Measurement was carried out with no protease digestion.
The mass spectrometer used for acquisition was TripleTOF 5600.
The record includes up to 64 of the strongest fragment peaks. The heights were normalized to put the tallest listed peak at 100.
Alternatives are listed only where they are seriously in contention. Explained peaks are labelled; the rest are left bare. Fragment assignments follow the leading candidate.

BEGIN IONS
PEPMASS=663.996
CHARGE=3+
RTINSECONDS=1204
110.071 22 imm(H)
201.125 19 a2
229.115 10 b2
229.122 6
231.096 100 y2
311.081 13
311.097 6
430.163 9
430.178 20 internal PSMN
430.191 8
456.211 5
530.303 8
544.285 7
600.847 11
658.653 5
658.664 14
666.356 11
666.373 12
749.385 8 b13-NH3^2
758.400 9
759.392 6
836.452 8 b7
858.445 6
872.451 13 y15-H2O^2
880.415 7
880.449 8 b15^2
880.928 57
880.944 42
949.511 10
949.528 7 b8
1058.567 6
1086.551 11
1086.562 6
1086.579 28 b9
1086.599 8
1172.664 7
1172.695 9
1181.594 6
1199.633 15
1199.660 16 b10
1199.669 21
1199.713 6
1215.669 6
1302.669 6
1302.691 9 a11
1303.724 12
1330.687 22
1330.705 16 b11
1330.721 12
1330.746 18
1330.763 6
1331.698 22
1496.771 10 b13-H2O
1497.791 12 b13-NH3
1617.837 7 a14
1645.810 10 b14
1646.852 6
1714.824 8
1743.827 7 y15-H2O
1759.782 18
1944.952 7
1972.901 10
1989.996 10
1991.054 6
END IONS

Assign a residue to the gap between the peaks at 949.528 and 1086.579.
Here the gap is 137.051, a match for histidine (H) with its residue mass of 137.059.

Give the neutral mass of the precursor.
Mass (neutral) 1988.966 Da, computed as (m/z − 1.00728) × 3.

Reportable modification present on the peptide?
None.

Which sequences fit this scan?
DLVHNTRIHLMPSMNPD, probability 99%

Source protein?
Carboxypeptidase D (CPD, O75976), residues 593 to 609.

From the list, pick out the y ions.
y2.

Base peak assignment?
The peak at m/z 231.096 is the ion y2, which here means the last 2 residues (PD), charge 1+.